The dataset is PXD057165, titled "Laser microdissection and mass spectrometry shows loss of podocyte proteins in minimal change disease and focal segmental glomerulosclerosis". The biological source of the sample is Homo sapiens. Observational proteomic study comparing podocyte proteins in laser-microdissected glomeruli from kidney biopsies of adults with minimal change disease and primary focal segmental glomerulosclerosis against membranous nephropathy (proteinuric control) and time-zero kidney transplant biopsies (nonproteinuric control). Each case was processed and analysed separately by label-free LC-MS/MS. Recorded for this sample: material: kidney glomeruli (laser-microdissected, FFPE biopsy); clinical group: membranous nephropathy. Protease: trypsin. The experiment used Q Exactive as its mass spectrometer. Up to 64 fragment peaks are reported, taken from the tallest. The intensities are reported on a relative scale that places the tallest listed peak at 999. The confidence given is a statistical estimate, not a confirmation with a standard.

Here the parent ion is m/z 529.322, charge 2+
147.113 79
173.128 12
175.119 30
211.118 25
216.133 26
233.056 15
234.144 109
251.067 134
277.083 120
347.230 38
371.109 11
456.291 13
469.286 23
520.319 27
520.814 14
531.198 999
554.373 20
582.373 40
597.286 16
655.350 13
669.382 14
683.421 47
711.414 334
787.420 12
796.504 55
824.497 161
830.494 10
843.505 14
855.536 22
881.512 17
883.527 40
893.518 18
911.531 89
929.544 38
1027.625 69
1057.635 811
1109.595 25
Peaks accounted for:
147.11 → y1
211.12 → b2-NH3
216.13 → y2-H2O
234.14 → y2
347.23 → y3
469.29 → b4
520.32 → parent-H2O++
520.81 → parent-NH3++
554.37 → a5
582.37 → b5
683.42 → a6
711.41 → b6
796.50 → a7
824.50 → b7
830.49 → y7
893.52 → b8-H2O
911.53 → b8
1057.64 → parent
Best match: ARLQLELSK
P(correct): 0.99
Modified residues: none | Elemental formula: C46H84N14O14 | Calculated mass: 1056.6291 Da | Matched intensity: 54% | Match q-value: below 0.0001 | Source protein: Prelamin-A/C (LMNA, P02545) | Residues: 100-108 | Taxon: Homo sapiens | Neutral mass: 1056.629 Da